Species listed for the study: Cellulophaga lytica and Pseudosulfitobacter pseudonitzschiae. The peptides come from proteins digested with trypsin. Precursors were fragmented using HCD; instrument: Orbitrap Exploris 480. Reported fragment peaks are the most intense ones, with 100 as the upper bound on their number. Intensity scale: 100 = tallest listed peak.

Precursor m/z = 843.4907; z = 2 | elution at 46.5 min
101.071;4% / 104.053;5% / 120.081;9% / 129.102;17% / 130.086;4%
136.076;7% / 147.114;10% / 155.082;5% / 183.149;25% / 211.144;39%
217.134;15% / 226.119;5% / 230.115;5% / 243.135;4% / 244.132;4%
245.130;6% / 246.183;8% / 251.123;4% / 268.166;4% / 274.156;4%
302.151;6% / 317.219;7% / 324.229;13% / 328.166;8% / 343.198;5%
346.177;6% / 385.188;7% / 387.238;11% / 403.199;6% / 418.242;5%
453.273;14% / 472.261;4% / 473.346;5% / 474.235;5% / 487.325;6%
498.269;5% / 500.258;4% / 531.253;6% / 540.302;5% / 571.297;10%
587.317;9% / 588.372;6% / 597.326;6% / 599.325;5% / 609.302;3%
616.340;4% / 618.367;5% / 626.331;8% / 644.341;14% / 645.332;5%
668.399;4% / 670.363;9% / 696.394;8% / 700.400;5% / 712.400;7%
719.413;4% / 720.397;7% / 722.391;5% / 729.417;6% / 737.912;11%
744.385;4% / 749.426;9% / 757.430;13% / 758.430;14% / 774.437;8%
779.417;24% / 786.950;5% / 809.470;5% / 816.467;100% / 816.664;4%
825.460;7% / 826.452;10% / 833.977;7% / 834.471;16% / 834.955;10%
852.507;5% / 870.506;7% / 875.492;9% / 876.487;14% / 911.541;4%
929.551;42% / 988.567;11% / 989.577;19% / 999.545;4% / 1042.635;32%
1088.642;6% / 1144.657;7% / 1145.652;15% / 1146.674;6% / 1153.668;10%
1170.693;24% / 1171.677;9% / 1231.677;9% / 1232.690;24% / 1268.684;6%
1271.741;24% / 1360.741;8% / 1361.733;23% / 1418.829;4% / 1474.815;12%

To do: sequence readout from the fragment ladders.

Precursor neutral mass is 1684.967 Da (m/z 843.4907, charge state 2+).

y ladder, read from the C-terminal end, beginning with water plus a proton (19.018):
y1 147.114: +128.096 = K
y2 246.183: +99.069 = V
y3 317.219: +71.036 = A
y5 487.325: +170.106 = maybe A + V, or G + L/I; order not shown
y6 588.372: +101.047 = T
y7 719.413: +131.041 = M
y8 816.467: +97.054 = P
y9 929.551: +113.084 = L/I
y10 1042.635: +113.084 = L/I
y11 1170.693: +128.058 = Q
y12 1271.741: +101.048 = T
What is left from the last y ion to MH+: 414.23 = a stretch that the mass alone does not identify

Stepping through the b ions from the N-terminus, beginning from a proton (1.007):
b? 268.166: +267.159 = a stretch that the mass alone does not identify
b? 644.341: +376.175 = a stretch that the mass alone does not identify
b? 757.430: +113.089 = L/I
b? 870.506: +113.076 = L/I

Across the two ladders, b 268.166 to the complement of y 1271.741: 147.07 = F

Combined: [267.159]FTQLLPMT[170.106]AVK. These steps give only the mass of each gap. L is written for L/I.

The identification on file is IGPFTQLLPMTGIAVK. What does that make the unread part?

IGP weighs 267.158, for the gap of 267.159.
GI weighs 170.106, for the gap of 170.106.
Calculated mass 1684.959 Da; observed 1684.967 Da.

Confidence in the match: almost certain
Fragment matches: 101.07: imm. Q; 104.05: imm. M; 120.08: imm. F; 129.10: y1-H2O; 130.09: y1-NH3; 147.11: y1; 246.18: y2; 268.17: b3; 302.15: internal GPF; 317.22: y3; 324.23: internal LLP; 328.17: internal PFT-H2O; 343.20: internal TQL; 346.18: internal PFT; 403.20: internal GPFT; 474.24: internal PFTQ; 487.33: y5; 498.27: b5-H2O; 500.26: internal PMTGI; 587.32: internal PFTQL; 588.37: y6; 626.33: b6-H2O; 644.34: b6; 700.40: internal PFTQLL; 719.41: y7; 749.43: y14-H2O^2; 757.43: b7; 758.43: y14^2; 786.95: y15^2; 816.47: y8; 852.51: b8-H2O; 870.51: b8; 911.54: y9-H2O; 929.55: y9; 1042.64: y10; 1153.67: y11-NH3; 1170.69: y11; 1271.74: y12